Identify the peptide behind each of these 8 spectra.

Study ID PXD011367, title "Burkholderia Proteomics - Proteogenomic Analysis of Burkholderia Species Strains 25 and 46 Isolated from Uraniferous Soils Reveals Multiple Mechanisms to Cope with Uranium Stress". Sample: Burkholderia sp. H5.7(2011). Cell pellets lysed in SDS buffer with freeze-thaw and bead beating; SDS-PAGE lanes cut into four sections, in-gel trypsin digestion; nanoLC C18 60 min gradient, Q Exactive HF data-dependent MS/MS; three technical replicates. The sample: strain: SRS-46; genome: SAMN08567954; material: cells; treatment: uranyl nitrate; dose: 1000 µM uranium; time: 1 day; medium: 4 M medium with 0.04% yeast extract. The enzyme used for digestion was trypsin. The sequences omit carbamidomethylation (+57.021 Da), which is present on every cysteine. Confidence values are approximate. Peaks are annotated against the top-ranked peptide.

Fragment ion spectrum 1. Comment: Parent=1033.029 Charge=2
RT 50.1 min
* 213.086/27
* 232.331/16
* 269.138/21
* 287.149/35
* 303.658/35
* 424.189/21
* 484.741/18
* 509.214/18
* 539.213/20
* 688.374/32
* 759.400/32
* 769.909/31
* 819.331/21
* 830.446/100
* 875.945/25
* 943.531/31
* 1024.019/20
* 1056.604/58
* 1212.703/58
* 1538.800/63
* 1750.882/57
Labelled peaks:
  688.374 y8
  759.400 y9 +A
  830.446 y10 +A
  943.531 y11 +L
  1056.604 y12 +L
  1212.703 y14 +GV
  1538.800 y17 +PND
  769.909 y17^2
  1750.882 y19 +PD
  875.945 y19^2
  509.214 b4-H2O
  287.149 a2
  1024.019 prec-H2O^2
  213.086 internal-PD
Proposed peptide: QWPDPNDGVLLAAGSGALGAR, probability 0.90
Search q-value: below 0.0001; Neutral mass: 2064.043 Da; Order not fixed by the main ion series: Q1-W2, P3-D4, P5-D7, G8-V9, G14-R21

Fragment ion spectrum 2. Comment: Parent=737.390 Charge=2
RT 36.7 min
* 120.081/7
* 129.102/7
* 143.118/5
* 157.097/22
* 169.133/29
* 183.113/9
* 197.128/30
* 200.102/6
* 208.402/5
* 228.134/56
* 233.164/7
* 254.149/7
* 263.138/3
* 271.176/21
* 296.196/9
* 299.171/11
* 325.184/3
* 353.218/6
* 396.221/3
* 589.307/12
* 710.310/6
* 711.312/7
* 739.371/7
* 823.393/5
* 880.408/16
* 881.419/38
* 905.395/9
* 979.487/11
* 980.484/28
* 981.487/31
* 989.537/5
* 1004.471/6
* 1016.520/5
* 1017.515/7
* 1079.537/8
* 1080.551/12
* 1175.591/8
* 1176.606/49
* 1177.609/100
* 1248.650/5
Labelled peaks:
  710.310 y6
  823.393 y7 +I
  880.408 y8 +G
  979.487 y9 +V
  157.097 b2 +VG
  228.134 b3 +A
  299.171 b4 +A
  396.221 b5 +P
  129.102 a2
  271.176 a4
  200.102 internal-GAA
  296.196 internal-PVV
  353.218 internal-PVVG
Proposed peptide: VGAAPVVGIYRDDAA, probability 0.99
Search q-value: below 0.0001; Neutral mass: 1472.765 Da; Order not fixed by the main ion series: V1-G2, Y10-A15

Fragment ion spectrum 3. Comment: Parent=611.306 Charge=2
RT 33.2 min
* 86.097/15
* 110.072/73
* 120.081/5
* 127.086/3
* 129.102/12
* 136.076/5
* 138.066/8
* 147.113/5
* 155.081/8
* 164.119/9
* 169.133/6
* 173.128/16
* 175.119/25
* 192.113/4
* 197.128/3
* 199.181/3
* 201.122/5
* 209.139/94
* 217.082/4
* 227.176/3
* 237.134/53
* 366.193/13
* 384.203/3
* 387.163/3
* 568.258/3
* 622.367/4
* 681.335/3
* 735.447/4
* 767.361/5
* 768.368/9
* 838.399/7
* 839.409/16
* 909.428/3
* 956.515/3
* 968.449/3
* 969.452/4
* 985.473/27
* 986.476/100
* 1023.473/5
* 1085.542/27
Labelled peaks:
  175.119 y1 +R
  767.361 y6
  838.399 y7 +A
  985.473 y8 +F
  237.134 b2 +HV
  384.203 b3 +F
  387.163 y3-NH3
  968.449 y8-NH3
  366.193 b3-H2O
  209.139 a2
  173.128 internal-SL-CO
  201.122 internal-SL
  86.097 Imm-L/I
  110.072 Imm-H
  120.081 Imm-F
  136.076 Imm-Y
Proposed peptide: HVFASLYNDR, probability 0.90
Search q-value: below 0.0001; Neutral mass: 1220.597 Da; Order not fixed by the main ion series: H1-V2, S5-D9

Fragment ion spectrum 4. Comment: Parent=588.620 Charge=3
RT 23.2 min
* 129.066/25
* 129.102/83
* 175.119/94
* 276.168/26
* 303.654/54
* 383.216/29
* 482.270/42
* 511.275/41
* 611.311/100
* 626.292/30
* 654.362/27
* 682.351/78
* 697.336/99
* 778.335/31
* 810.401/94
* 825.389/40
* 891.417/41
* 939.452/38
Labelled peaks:
  175.119 y1 +R
  383.216 y3 +AH
  511.275 y4 +Q
  626.292 y5 +D
  697.336 y6 +A
  825.389 y7 +Q
  482.270 b4
  611.311 b5 +E
  682.351 b6 +A
  810.401 b7 +Q
  939.452 b8 +E
Proposed peptide: DRPIEAQEQADQAHR, probability 0.99
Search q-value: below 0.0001; Neutral mass: 1762.838 Da; Order not fixed by the main ion series: D1-I4, A13-H14

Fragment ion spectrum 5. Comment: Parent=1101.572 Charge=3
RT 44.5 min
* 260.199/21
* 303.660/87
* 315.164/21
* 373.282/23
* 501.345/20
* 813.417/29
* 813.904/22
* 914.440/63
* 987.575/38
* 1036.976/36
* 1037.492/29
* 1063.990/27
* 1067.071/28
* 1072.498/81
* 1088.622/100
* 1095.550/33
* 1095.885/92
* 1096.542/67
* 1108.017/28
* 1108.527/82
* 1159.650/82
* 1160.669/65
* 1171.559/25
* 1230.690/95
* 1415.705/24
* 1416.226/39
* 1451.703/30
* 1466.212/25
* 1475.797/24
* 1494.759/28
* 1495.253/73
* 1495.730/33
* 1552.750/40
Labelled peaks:
  260.199 y2 +LK
  373.282 y3 +L
  501.345 y5 +GA
  987.575 y10
  1088.622 y11 +T
  1159.650 y12 +A
  1230.690 y13 +A
  1475.797 y16 +SSA
  1415.705 y28^2
  1494.759 y30^2 +SA
  315.164 b3 +AKD
  1171.559 b11
  813.417 b15^2
  914.440 b17^2 +SD
  1036.976 b20^2 +SSA
  1072.498 b21^2 +A
  1108.017 b22^2 +A
  1063.990 b21-NH3^2
  1095.550 prec-H2O^3
  1095.885 prec-NH3^3
  1495.253 y30^2 isotope
Proposed peptide: AKDSAEQQEAIRGLQSDSSAAATGTTNLGALLK, probability 0.90
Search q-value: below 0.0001; Neutral mass: 3301.694 Da; Order not fixed by the main ion series: A1-D3, S4-A5, E6-I11, R12-Q15, S16-D17, S18-A20, G24-L28, G29-A30, L32-K33

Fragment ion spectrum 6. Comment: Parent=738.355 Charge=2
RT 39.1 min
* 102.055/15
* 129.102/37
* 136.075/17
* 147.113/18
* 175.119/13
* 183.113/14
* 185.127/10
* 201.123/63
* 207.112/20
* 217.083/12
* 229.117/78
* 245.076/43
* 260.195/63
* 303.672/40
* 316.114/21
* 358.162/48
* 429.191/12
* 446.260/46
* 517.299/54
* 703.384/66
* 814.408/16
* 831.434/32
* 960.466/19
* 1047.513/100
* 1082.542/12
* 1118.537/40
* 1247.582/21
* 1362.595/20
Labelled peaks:
  147.113 y1 +K
  260.195 y2 +L
  446.260 y4 +AD
  517.299 y5 +A
  703.384 y6 +W
  831.434 y7 +Q
  960.466 y8 +E
  1047.513 y9 +S
  1118.537 y10 +A
  1247.582 y11 +E
  1362.595 y12 +D
  229.117 b2 +ID
  358.162 b3 +E
  429.191 b4 +A
  129.102 y1-H2O
  814.408 y7-NH3
  201.123 a2
  217.083 internal-SE
  245.076 internal-DE
  316.114 internal-DEA
  102.055 Imm-E
Proposed peptide: IDEASEQWAADLK, probability 0.99
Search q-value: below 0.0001; Neutral mass: 1474.695 Da; Order not fixed by the main ion series: A10-D11

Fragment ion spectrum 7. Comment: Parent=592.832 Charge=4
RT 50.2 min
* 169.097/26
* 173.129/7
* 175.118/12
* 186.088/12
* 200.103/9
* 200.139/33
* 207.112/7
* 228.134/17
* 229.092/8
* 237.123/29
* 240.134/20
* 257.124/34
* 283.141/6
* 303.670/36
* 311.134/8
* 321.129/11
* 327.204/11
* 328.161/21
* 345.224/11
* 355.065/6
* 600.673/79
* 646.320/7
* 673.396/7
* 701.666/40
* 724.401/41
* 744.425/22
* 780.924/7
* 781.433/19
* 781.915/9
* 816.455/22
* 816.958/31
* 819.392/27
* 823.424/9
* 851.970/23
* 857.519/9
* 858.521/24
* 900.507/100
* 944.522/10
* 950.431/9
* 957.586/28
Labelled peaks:
  175.118 y1 +R
  345.224 y3 +AV
  646.320 y6 +EGD
  944.522 y9 +GLK
  724.401 y13^2
  816.455 y15^2 +AL
  851.970 y16^2 +A
  900.507 y17^2 +P
  600.673 y17^3
  257.124 b3 +AAN
  328.161 b4 +A
  311.134 b4-NH3
  169.097 internal-PA
  186.088 internal-AN
  200.103 internal-AAG
  240.134 internal-PAA
  816.958 y15^2 isotope
Proposed peptide: AANAAGLPAALFDKLGLKEGDAVR, probability 0.90
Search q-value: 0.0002; Neutral mass: 2367.299 Da; Order not fixed by the main ion series: A1-N3, A5-L7, A10-L11, F12-L15, G16-K18, E19-D21, A22-V23

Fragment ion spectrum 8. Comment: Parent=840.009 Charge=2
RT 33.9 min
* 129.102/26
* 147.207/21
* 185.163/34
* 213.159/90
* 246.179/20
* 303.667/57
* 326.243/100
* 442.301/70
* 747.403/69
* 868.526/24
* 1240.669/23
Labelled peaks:
  246.179 y2 +VK
  442.301 y4 +PV
  868.526 y8
  1240.669 y11 +DKE
  213.159 b2 +LV
  326.243 b3 +I
  129.102 y1-H2O
  185.163 a2
Proposed peptide: LVILDKESPNKPVVK, probability 0.90
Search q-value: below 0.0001; Neutral mass: 1678.003 Da; Order not fixed by the main ion series: L1-V2, D5-E7, S8-K11, P12-V13, V14-K15